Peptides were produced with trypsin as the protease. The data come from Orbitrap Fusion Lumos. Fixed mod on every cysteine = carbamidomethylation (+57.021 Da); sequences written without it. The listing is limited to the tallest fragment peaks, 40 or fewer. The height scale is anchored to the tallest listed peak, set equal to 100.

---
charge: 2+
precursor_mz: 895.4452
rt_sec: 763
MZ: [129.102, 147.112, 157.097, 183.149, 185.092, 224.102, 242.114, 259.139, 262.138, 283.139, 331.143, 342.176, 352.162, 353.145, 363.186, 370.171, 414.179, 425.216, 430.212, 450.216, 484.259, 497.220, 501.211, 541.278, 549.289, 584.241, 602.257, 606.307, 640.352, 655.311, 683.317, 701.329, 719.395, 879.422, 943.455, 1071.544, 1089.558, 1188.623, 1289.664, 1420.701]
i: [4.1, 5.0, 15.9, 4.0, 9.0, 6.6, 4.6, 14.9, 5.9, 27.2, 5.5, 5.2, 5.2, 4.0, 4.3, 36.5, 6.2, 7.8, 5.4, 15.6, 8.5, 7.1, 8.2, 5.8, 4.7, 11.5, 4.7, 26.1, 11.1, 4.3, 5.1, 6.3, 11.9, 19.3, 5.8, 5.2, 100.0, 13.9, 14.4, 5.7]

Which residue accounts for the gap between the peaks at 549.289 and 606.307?
The separation is 57.018, consistent with glycine (G) at residue mass 57.021.

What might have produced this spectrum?
SPGQMTVPLCIGVSTDK (0.99)

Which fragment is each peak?
129.102  y_1-H2O
147.112  y_1
157.097  a_2
185.092  b_2
224.102  b_3-H2O
242.114  b_3
262.138  y_2
283.139  int(PGQ)
331.143  int(CIG)
342.176  a_4
352.162  b_4-H2O
353.145  b_4-NH3
363.186  y_3
370.171  b_4
414.179  int(PGQM)
430.212  int(CIGV)
450.216  y_4
484.259  int(PLCI)
501.211  b_5
541.278  int(PLCIG)
549.289  y_5
602.257  b_6
606.307  y_6
683.317  b_7-H2O
701.329  b_7
719.395  y_7
879.422  y_8
1071.544  y_10-H2O
1089.558  y_10
1188.623  y_11
1289.664  y_12
1420.701  y_13

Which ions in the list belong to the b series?
b2, b3, b4, b5, b6 and b7.

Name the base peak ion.
That's y_10 at m/z 1089.558, in other words the last 10 residues (PLCIGVSTDK), charge 1+.

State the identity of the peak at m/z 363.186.
m/z 363.186 is labelled y_3, which refers to the last 3 residues (TDK), charge 1+.